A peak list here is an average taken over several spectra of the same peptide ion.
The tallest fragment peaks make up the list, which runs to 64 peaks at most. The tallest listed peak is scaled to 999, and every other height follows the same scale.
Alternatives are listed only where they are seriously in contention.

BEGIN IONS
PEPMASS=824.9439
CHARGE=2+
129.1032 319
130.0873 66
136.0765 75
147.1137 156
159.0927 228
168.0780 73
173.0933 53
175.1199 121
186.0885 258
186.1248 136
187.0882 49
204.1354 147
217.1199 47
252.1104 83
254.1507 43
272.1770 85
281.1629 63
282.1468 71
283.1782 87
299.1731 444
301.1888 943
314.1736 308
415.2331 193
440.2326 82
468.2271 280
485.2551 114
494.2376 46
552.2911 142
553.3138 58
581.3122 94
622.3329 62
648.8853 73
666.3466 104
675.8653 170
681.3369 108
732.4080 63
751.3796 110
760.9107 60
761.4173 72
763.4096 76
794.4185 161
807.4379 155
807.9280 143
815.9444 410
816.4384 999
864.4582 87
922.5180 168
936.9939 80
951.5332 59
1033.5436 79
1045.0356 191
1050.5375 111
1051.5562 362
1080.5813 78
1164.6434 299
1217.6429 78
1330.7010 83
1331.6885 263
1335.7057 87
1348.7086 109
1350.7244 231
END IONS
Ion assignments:
147.1137 y1+ +K
204.1354 y2+ +G
301.1888 y3+ +P
415.2331 y4+ +N
552.2911 y5+ +H
681.3369 y6+ +E
794.4185 y7+ +L
922.5180 y8+ +K
1051.5562 y9+ +E
1164.6434 y10+ +I
1350.7244 y11+ +W
675.8653 y11++
732.4080 y12++ +I
186.0885 b2+ +QG
299.1731 b3+ +I
485.2551 b4+ +W
1348.7086 b11+
129.1032 y1-H2O+
130.0873 y1-NH3+
186.1248 y2-H2O+
283.1782 y3-H2O+
1033.5436 y9-H2O+
168.0780 b2-H2O+
281.1629 b3-H2O+
282.1468 b3-NH3+
468.2271 b4-NH3+
581.3122 b5-NH3+
951.5332 b8-NH3+
1080.5813 b9-NH3+
1217.6429 b10-NH3+
1330.7010 b11-H2O+
1331.6885 b11-NH3+
666.3466 b11-NH3++
815.9444 parent-H2O++
816.4384 parent-NH3++
252.1104 internal HN
494.2376 internal LEHN
159.0927 imm. W
187.0882 b2+ M+1
Best candidate: QGIWIEKLEHNPGK
Estimated confidence: 0.99
Modified residues: none; Calculated mass: 1647.8733 Da; Explained intensity: 78%; Cleavages seen: 12 of 13

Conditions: The sample originates from Escherichia coli. Fragmentation: HCD.